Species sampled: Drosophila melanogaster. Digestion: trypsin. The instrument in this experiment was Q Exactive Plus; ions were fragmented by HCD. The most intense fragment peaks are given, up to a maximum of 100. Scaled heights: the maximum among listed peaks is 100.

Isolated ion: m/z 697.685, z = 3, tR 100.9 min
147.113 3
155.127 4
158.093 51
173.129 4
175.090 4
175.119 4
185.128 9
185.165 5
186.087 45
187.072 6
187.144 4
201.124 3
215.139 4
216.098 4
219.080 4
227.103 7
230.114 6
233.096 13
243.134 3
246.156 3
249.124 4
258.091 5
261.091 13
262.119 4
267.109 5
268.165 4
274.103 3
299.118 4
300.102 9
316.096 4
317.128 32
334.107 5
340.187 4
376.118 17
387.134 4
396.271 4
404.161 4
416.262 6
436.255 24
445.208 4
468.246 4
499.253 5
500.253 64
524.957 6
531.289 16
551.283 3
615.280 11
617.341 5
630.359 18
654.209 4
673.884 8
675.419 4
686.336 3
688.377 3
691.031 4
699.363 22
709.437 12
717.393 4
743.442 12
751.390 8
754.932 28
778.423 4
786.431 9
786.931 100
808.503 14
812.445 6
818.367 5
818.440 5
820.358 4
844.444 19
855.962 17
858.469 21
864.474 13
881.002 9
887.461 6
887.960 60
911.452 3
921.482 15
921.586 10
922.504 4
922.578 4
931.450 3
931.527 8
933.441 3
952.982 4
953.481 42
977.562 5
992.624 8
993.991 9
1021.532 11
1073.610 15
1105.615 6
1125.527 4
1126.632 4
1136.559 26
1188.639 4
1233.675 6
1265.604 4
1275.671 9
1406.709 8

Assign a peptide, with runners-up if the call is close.
NAMSDPEIQQILK(+8.01)DPAM(+15.99)R(+10.01)
Assignment confidence: 0.99

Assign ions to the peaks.
- y1+, 185.13
- y4+, 500.25
- y5+, 615.28
- y6+, 751.39
- y7+, 864.47
- y8+, 977.56
- y9+, 1105.62
- y10+, 1233.68
- y10++, 617.34
- y11++, 673.88
- y13++, 786.93
- y14++, 844.44
- y15++, 887.96
- y16++, 953.48
- b2+, 186.09
- b3+, 317.13
- b4+, 404.16
- y2-CH4SO+, 268.17
- y4-CH4SO+, 436.26
- y5-CH4SO+, 551.28
- y13-CH4SO++, 754.93
- y13-NH3++, 778.42
- y14-CH4SO++, 812.45
- y15-CH4SO++, 855.96
- y16-CH4SO++, 921.48
- b3-H2O+, 299.12
- b3-NH3+, 300.10
- b4-NH3+, 387.13
- a2+, 158.09
- int. EI-CO, 215.14
- int. MS, 219.08
- int. PE, 227.10
- int. EI, 243.13
- int. MSD-H2O, 316.10
- int. MSD, 334.11
- int. PEI, 340.19
- int. PEIQ, 468.25
- int. EIQQ, 499.25